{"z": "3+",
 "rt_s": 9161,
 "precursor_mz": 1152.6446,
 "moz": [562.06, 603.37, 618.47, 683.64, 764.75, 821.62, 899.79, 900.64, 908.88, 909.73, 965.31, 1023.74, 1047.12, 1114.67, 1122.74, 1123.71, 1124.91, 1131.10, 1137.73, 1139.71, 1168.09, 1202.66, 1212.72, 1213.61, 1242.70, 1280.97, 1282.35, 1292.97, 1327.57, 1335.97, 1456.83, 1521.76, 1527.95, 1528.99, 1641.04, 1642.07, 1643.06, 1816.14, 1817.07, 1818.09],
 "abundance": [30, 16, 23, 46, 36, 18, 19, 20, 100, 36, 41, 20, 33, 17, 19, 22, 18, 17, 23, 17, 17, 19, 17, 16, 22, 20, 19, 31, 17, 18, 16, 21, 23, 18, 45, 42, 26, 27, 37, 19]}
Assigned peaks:
m/z 603.37: y3+ +LNK[+229.1629]
m/z 1816.14: y14+
m/z 908.88: y14++
m/z 965.31: y15++ +L
m/z 1168.09: y18++ +LEY
m/z 1023.74: b8+
m/z 1122.74: b9+ +V
m/z 562.06: b9++
m/z 618.47: b10++ +L
m/z 1527.95: b12+ +EY
m/z 764.75: b12++
m/z 1641.04: b13+ +L
m/z 899.79: y14-H2O++
m/z 1123.71: b19-H2O++
m/z 1528.99: b12+ isotope
m/z 1642.07: b13+ isotope
m/z 1817.07: y14+ isotope
Best hit: [+229.1629]-GVQPLLDAVLEYLPNPSEVQNYAILNK[+229.1629]
Probability: 0.60
Alternative assignments: anything else 0.40

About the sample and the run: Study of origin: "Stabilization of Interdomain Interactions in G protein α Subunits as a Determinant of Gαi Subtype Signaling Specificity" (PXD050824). This one is from Homo sapiens. Peptides were generated by digestion with trypsin. Measured on Orbitrap Fusion (CID). Fragment m/z values are accurate only to about 0.5.